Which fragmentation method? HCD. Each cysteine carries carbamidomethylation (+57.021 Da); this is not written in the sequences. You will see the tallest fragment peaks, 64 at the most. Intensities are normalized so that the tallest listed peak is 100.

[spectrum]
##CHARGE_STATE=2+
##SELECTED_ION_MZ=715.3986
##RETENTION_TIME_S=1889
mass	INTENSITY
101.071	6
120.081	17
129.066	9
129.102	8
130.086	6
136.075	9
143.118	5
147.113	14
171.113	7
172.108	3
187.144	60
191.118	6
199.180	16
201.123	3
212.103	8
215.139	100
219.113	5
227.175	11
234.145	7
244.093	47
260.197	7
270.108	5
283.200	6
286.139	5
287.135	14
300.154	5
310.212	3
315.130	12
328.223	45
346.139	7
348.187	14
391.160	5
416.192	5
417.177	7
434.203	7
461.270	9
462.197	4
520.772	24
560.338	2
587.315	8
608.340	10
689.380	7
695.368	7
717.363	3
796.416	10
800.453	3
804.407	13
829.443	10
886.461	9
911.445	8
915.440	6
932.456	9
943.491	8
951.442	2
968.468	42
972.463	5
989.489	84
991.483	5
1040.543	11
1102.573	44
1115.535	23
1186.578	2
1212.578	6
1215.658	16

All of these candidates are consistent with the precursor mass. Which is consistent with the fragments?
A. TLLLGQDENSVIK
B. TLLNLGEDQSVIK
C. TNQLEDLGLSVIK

Candidate A, TLLLGQDENSVIK. Matched b and y ion counts: 10 for A, 8 for B and 2 for C.

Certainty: 99%
Fragment matches:
101.07  imm Q
129.10  y1-H2O
130.09  y1-NH3
143.12  int LG-CO
147.11  y1
171.11  int LG
187.14  a2
199.18  int LL-CO
215.14  b2
227.18  int LL
244.09  int QD
260.20  y2
310.21  b3-H2O
328.22  b3
560.34  y5
689.38  y6
804.41  y7
915.44  y8-NH3
972.46  y9-NH3
989.49  y9
1102.57  y10
1215.66  y11